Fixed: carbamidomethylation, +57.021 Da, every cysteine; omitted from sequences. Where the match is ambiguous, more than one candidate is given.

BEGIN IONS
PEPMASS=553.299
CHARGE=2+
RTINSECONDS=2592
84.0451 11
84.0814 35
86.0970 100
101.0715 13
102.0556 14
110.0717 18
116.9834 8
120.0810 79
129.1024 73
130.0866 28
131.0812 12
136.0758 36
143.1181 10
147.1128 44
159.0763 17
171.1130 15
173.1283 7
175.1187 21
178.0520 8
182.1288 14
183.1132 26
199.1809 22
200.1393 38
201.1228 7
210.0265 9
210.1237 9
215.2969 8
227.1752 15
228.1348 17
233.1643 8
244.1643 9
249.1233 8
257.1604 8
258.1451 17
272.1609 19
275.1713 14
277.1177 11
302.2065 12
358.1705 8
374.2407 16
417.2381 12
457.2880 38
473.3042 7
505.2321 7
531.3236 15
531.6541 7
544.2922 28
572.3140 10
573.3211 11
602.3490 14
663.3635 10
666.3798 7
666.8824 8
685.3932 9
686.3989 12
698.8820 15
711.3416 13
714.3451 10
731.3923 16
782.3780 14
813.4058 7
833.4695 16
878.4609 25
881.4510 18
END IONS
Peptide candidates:
#1 QVFEEVVQK (99%)
Mods: none | Chemical formula: C50H80N12O16 | Backbone bonds with an ion: 7 of 8 | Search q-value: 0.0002 | Protein: Rab18, RAB family GTPase (Rab18, D7G245) | Organism: Ectocarpus siliculosus | Neutral mass: 1104.583 Da | Residues whose order the peaks leave open: Q1-V2
Interpreted peaks: 147.1128 y1; 275.1713 y2; 374.2407 y3; 473.3042 y4; 602.3490 y5; 731.3923 y6; 878.4609 y7; 228.1348 b2; 129.1024 y1-H2O; 130.0866 y1-NH3; 257.1604 y2-H2O; 258.1451 y2-NH3; 210.1237 b2-H2O; 714.3451 b6-H2O; 813.4058 b7-H2O; 101.0715 a1; 200.1393 a2; 544.2922 precursor-H2O^2; 505.2321 VFEE internal; 84.0451 imm. E-H2O; 84.0814 imm. K-NH3; 102.0556 imm. E; 120.0810 imm. F

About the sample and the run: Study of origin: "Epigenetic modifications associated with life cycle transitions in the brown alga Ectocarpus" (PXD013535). The material is from Ectocarpus siliculosus. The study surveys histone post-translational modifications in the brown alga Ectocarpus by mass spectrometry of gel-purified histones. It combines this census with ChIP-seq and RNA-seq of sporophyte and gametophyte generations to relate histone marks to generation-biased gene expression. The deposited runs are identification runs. Sample conditions: strain: Ec32; material: histones from isolated nuclei; extract: acid-extracted histones, SDS-PAGE gel band, protease digest. enzyme=trypsin. These are HCD spectra acquired on Q Exactive HF-X.